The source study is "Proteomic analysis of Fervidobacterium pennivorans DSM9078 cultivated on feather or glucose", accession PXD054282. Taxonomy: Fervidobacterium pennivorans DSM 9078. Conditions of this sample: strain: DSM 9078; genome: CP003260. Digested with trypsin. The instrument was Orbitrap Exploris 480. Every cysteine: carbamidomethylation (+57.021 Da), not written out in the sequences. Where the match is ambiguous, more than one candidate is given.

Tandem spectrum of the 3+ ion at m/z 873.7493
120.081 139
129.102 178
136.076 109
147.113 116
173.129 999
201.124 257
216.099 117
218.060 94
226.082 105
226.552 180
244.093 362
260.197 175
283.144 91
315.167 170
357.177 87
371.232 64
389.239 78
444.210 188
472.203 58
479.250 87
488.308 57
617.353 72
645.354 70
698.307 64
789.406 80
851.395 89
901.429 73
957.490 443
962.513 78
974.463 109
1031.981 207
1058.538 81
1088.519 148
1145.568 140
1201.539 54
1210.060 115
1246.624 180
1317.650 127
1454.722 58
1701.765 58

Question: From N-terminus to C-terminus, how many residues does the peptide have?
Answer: Residue count: 24.

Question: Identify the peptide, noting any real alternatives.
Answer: SINEIDFVSCHATSTPAGDEVELK, near certain, 99%

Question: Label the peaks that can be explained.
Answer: 120.08 [immonium F] | 129.10 [y1-H2O] | 147.11 [y1] | 173.13 [a2] | 201.12 [b2] | 216.10 [internal NE-CO] | 226.08 [internal NE-H2O] | 244.09 [internal NE] | 260.20 [y2] | 315.17 [b3] | 357.18 [internal INE] | 371.23 [y3-H2O] | 389.24 [y3] | 444.21 [b4] | 472.20 [internal NEID] | 479.25 [y9(2+)] | 488.31 [y4] | 617.35 [y5] | 789.41 [y7] | 851.40 [y16(2+)] | 901.43 [b8-NH3] | 957.49 [y9] | 974.46 [y18(2+)] | 1031.98 [y19(2+)] | 1058.54 [y10] | 1088.52 [y20(2+)] | 1145.57 [y11] | 1201.54 [y22-NH3(2+)] | 1210.06 [y22(2+)] | 1246.62 [y12] | 1317.65 [y13] | 1454.72 [y14] | 1701.77 [y16]

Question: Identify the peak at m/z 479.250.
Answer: For m/z 479.250, the assignment is y9(2+): the last 9 residues (PAGDEVELK), charge 2+.

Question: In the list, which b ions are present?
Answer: b2, b3 and b4.